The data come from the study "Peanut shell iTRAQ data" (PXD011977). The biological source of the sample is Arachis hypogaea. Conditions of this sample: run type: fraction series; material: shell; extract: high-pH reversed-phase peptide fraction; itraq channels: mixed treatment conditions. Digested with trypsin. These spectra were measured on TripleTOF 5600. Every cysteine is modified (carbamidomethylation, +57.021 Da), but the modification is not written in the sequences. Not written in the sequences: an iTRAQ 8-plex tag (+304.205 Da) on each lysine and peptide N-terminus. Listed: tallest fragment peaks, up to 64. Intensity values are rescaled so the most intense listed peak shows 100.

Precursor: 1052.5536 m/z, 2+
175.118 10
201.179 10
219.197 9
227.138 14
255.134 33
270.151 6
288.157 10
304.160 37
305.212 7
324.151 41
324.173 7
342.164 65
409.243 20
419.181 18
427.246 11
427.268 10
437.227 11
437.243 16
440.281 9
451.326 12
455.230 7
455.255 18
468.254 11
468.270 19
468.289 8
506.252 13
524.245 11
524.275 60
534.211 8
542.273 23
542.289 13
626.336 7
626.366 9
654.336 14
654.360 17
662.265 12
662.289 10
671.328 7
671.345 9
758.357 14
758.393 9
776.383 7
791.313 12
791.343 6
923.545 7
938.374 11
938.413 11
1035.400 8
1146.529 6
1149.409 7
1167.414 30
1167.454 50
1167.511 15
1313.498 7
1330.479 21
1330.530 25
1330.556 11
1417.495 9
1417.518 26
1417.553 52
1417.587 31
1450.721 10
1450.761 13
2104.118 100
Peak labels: y1 = 451.326 | y6 = 923.545 | y10 = 1450.761 | b1 = 468.270 | b2 = 654.360 | a1 = 440.281 | a2 = 626.366 | precursor = 2104.118
Assignment: YWPWEDGTNSLK
Confidence: 90%
Theoretical neutral mass: 2103.0887 Da | Precursor error: +1.9 ppm | Matched intensity: 17% | Backbone bonds with an ion: 4 of 11 | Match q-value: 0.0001